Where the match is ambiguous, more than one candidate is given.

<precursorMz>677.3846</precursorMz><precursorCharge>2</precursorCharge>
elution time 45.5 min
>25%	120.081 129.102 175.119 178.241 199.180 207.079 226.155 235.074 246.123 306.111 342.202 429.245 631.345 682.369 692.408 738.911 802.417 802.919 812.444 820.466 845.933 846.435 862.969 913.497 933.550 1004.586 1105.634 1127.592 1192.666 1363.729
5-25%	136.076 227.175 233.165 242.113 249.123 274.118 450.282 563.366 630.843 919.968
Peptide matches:
* ILDVLEEIPKNA | probable
Formula: C61H104N14O20; Precursor error: -0.4 ppm; Share of listed intensity explained: 18%; Backbone bonds with an ion: 5 of 11; From protein: NADH dehydrogenase [ubiquinone] 1 alpha subcomplex subunit 5 (NDUFA5, Q16718); Position in protein: 31-42; Taxon: Homo sapiens; Neutral mass: 1352.755 Da; Order not shown by the fragments: L5-E7, P9-A12
Assigned peaks: y4 at 429.245, y8 at 913.497, y10 at 1127.592, b2 at 227.175, b3 at 342.202, b7 at 812.444, a2 at 199.180

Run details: The sample under study is from Homo sapiens. Recorded for this sample: material: post mortem brain cortex. The digest was prepared with trypsin. Measured on Orbitrap Fusion Lumos (HCD).